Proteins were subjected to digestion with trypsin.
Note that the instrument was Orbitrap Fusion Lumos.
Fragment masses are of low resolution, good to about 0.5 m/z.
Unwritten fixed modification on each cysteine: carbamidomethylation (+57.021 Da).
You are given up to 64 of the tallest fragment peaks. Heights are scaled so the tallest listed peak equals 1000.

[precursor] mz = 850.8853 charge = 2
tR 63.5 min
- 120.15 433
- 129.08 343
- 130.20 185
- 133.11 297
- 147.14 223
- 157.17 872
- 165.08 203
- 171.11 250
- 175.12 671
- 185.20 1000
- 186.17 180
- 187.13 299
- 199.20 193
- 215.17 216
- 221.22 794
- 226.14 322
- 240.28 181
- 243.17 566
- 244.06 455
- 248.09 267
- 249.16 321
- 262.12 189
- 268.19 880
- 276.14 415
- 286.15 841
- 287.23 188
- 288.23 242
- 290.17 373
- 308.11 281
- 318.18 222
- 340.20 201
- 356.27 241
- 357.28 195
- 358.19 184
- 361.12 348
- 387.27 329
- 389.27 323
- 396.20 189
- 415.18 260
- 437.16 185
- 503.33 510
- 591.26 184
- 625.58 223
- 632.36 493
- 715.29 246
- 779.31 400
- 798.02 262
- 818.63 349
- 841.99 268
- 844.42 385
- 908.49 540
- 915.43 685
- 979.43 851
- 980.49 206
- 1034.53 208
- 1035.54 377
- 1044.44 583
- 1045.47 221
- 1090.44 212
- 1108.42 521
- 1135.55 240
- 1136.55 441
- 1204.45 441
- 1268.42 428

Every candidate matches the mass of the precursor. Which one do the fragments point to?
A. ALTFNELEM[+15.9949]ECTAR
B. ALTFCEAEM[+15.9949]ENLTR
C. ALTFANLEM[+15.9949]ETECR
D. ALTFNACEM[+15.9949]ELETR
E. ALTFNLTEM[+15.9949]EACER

Candidate B, ALTFCEAEM[+15.9949]ENLTR. b and y ions with a match: 4 for A, 12 for B, 5 for C, 5 for D and 4 for E.

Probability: 99%
Interpreted peaks:
Imm-F	120.15
a2+ or y1-H2O+	157.17
y1+	175.12
b2+	185.20
b3-H2O+	268.19
y2+	276.14
b3+	286.15
y3+	389.27
b4-H2O+	415.18
y4+	503.33
y5+	632.36
y6+	779.31
precursor-H2O++	841.99
y7+	908.49
y8+	979.43
y8+ 13C	980.49
y9-H2O+	1090.44
y9+	1108.42
y10+	1268.42